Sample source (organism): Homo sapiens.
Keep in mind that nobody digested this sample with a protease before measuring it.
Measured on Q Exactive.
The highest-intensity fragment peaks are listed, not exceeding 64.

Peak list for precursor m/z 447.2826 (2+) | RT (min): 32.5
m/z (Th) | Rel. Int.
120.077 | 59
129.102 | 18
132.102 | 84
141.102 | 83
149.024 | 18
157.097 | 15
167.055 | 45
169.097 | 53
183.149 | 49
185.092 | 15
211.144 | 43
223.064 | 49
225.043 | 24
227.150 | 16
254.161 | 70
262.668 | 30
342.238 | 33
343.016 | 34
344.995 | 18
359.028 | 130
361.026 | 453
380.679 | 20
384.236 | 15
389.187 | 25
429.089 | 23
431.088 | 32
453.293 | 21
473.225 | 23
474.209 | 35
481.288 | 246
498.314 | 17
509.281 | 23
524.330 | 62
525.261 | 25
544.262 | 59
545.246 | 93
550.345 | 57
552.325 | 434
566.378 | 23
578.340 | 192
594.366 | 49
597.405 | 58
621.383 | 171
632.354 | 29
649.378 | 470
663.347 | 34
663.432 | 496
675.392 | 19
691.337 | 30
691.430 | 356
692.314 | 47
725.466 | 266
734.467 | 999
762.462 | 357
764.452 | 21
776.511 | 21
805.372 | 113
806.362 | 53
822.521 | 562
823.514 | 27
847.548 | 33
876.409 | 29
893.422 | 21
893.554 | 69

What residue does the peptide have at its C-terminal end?
Residue: leucine or isoleucine (L/I).

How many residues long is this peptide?
The peptide is 9 residues long.

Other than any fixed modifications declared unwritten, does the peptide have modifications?
No, none to report.

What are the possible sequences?
APGRLGPLL
P(correct): 99%
Next best: none in contention

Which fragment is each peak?
- 132.102: y1
- 141.102: a2
- 169.097: b2
- 342.238: y3
- 384.236: GRLG internal
- 481.288: PGRLG internal
- 524.330: a6
- 552.325: b6
- 578.340: PGRLGP internal
- 621.383: a7
- 632.354: b7-NH3
- 649.378: b7
- 725.466: y7
- 734.467: a8
- 762.462: b8
- 822.521: y8
- 893.554: precursor